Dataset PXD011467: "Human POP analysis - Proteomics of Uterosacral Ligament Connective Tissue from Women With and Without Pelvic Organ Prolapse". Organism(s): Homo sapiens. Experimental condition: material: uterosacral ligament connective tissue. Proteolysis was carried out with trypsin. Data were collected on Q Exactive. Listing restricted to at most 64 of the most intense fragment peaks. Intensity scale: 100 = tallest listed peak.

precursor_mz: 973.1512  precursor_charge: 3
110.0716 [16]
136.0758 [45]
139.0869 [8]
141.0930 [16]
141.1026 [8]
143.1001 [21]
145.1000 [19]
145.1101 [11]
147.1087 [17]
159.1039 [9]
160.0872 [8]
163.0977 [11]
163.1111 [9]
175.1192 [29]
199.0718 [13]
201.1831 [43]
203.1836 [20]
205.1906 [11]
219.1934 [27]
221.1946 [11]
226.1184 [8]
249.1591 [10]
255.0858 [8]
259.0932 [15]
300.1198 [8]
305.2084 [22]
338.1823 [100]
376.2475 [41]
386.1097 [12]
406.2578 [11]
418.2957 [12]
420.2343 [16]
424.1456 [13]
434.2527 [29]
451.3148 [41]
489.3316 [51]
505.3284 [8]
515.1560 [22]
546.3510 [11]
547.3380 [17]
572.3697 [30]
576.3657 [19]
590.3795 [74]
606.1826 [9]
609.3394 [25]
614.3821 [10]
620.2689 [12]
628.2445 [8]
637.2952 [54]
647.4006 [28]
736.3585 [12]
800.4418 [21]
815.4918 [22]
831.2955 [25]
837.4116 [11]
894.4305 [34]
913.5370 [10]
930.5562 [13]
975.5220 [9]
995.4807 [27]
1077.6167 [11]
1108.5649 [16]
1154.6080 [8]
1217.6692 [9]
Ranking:
  (itraq8)-ALTPQC(cam)GSGEDLYILTGTVPSDYR (99%)
Theoretical neutral mass: 2916.4482 Da | Mass error: -5.6 ppm | Bond coverage: 13 of 23 | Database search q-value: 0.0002 | Order not shown by the fragments: P4-Q5, G7-I14, P20-D22
Ion assignments: y2 at 338.1823, b3 at 590.3795, y5 at 637.2952, b2 at 489.3316, imm Y at 136.0758, b1 at 376.2475, y8 at 894.4305, b3-H2O at 572.3697, y1 at 175.1192, y9 at 995.4807, b5 at 815.4918, y10 at 1108.5649, y6 at 736.3585, y5-NH3 at 620.2689, y7 at 837.4116, b6 at 975.5220, int(PQ) at 226.1184, int(PSD) at 300.1198